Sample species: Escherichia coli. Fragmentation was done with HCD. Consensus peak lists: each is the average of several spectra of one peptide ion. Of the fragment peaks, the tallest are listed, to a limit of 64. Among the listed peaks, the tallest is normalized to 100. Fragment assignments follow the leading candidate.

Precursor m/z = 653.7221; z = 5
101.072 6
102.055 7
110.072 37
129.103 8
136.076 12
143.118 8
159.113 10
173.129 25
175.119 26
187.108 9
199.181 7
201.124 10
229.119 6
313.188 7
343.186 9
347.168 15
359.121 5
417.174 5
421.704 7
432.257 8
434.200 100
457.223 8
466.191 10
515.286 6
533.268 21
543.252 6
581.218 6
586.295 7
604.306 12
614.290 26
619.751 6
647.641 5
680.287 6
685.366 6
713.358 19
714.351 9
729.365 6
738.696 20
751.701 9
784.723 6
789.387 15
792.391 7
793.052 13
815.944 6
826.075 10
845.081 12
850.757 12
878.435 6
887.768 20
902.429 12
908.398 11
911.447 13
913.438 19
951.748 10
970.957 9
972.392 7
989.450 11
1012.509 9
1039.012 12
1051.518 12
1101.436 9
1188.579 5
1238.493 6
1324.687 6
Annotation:
ion	m/z
y1	175.119
y3	347.168
y4	434.200
y5	533.268
y6	604.306
y8	789.387
y10	1051.518
y11	1188.579
y17++	902.429
y18++	970.957
y18+++	647.641
y21+++	751.701
y22+++	784.723
b5	543.252
b6	614.290
b7	713.358
b8++	421.704
b9	913.438
b9++	457.223
b10	1012.509
b13	1324.687
b20++	1039.012
b21+++	738.696
b22+++	793.052
b23+++	826.075
b24+++	845.081
b25+++	887.768
b26+++	911.447
y4-NH3	417.174
y6-H2O	586.295
y7-H2O	714.351
a7	685.366
VS-CO internal	159.113
VS internal	187.108
VE-CO internal	201.124
VE internal	229.119
LAQ internal	313.188
Q immonium	101.072
E immonium	102.055
H immonium	110.072
Y immonium	136.076
Top hit: AADREAVEAVLAQHGLADC(cam)VHYVGQAVSGDR [0.99]
PTMs: carbamidomethylation on C19
Chemical formula: C137H218N44O47S
Stretches of unproven order: A1-E5, L11-Q13, G15-V20, G29-D30